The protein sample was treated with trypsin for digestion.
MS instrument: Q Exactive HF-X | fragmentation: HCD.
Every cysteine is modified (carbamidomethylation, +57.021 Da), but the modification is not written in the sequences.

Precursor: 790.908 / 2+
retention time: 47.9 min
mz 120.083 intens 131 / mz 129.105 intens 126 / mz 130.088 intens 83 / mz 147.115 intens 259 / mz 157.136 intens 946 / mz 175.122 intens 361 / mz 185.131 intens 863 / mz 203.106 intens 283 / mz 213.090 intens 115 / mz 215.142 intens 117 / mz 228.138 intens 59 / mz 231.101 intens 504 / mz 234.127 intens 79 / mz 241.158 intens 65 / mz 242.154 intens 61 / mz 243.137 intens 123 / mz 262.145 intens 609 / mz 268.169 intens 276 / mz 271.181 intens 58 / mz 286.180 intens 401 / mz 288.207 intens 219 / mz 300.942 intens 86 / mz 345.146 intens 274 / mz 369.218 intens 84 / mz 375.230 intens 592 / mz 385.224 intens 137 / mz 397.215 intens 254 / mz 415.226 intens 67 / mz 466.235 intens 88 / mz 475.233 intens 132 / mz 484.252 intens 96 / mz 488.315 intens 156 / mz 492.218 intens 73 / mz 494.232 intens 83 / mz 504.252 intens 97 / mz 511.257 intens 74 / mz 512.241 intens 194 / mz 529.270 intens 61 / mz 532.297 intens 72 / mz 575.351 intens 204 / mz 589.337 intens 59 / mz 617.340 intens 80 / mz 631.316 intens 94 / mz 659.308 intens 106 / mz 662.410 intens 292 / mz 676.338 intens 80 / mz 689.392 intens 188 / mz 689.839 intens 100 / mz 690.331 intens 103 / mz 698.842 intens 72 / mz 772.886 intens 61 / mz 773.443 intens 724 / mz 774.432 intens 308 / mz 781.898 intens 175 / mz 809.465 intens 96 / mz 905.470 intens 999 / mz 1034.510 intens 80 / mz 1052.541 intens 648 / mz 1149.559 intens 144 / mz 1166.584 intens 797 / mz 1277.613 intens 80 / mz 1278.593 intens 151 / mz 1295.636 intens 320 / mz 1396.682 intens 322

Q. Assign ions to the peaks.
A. [(147.115, "y1 +K"), (262.145, "y2 +D"), (375.230, "y3 +I"), (488.315, "y4 +I"), (575.351, "y5 +S"), (689.392, "y6 +N"), (905.470, "y8 +DT"), (1052.541, "y9 +F"), (1166.584, "y10 +N"), (1295.636, "y11 +E"), (1396.682, "y12 +T"), (698.842, "y12 2+"), (185.131, "b2 +AL"), (286.180, "b3 +T"), (415.226, "b4 +E"), (529.270, "b5 +N"), (676.338, "b6 +F"), (129.105, "y1-H2O"), (130.088, "y1-NH3"), (1149.559, "y10-NH3"), (1277.613, "y11-H2O"), (1278.593, "y11-NH3"), (689.839, "y12-H2O 2+"), (690.331, "y12-NH3 2+"), (268.169, "b3-H2O"), (397.215, "b4-H2O"), (511.257, "b5-H2O"), (512.241, "b5-NH3"), (659.308, "b6-NH3"), (157.136, "a2"), (781.898, "precursor-H2O 2+"), (203.106, "TE-CO internal"), (213.090, "TE-H2O internal"), (215.142, "LT internal"), (231.101, "TE internal"), (345.146, "TEN internal"), (492.218, "TENF internal"), (120.083, "immonium F")]

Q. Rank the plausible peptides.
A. ALTENFDTNSIIDK
Certainty: 99%
Runners-up: none

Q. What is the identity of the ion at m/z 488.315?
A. Assignment for m/z 488.315: y4, i.e. the last 4 residues (IIDK), charge 1+.

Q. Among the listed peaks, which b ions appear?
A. b2, b3, b4, b5 and b6.

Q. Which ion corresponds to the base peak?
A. m/z 905.470 is due to y8, that is, the last 8 residues (DTNSIIDK), charge 1+.

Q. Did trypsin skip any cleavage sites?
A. No.